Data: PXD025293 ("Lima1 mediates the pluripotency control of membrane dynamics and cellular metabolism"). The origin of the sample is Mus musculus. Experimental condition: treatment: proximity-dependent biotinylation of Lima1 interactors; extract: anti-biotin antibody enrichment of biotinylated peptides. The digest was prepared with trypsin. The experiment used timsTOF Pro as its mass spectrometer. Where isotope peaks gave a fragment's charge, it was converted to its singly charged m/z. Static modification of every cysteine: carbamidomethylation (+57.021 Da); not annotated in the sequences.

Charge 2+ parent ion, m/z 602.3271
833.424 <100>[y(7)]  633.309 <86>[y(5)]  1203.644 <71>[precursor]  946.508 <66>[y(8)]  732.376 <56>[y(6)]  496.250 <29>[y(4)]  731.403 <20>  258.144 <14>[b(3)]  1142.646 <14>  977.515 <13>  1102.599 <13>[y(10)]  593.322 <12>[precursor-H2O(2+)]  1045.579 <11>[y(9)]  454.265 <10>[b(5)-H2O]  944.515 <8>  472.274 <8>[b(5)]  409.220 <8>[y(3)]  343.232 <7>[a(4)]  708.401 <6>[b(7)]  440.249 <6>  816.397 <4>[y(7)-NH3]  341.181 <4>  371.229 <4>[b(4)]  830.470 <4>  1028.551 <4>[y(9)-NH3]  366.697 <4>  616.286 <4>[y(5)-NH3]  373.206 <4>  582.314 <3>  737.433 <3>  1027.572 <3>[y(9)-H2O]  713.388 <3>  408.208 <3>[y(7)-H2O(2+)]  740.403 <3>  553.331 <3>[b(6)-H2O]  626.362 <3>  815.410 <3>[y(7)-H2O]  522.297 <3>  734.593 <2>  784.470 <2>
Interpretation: TGVLTVHSYAR
Chance of being right: 99%
Runners-up: none close
Mods: none; Formula: C53H86N16O16; Theoretical neutral mass: 1202.6408 Da; Share of listed intensity explained: 84%; Bond coverage: 8 of 10; Source protein: Lysine-specific demethylase 4A (Kdm4a, Q8BW72); Location: 539-549; Taxon: Mus musculus; Neutral mass: 1202.640 Da; Order taken from the database: Y9-R11